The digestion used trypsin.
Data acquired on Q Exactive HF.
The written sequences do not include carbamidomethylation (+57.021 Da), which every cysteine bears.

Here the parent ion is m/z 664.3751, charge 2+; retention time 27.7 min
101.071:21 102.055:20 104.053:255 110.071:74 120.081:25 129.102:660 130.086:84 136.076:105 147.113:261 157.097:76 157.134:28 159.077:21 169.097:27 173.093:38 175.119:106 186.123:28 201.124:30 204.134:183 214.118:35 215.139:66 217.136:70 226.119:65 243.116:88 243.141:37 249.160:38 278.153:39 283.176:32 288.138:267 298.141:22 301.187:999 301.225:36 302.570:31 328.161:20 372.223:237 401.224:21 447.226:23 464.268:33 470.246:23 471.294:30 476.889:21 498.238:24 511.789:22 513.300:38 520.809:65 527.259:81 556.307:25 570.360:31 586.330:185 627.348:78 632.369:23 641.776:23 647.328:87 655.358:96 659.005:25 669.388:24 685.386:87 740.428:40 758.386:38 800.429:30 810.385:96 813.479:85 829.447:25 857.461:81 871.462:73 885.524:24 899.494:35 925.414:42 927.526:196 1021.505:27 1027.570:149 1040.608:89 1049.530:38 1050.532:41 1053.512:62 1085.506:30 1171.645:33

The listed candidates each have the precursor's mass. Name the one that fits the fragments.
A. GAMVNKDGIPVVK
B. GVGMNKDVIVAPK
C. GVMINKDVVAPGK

C

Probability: 99%
Peak labels: y1 (147.113); y2 (204.134); y3 (301.187); y4 (372.223); y5 (471.294); y6 (570.360); y7 (685.386); y8 (813.479); y9 (927.526); y9²⁺ (464.268); y10 (1040.608); y10²⁺ (520.809); y11 (1171.645); y11²⁺ (586.330); b2 (157.097); b3 (288.138); b4 (401.224); b7 (758.386); b8 (857.461); b10 (1027.570); y1-NH3 (130.086); y2-H2O (186.123); y3-H2O (283.176); y12-NH3²⁺ (627.348); b5-NH3 (498.238); b9-NH3²⁺ (470.246); a2 (129.102); precursor-H2O²⁺ (655.358); internal AP (169.097); internal APG (226.119); Imm-M (104.053)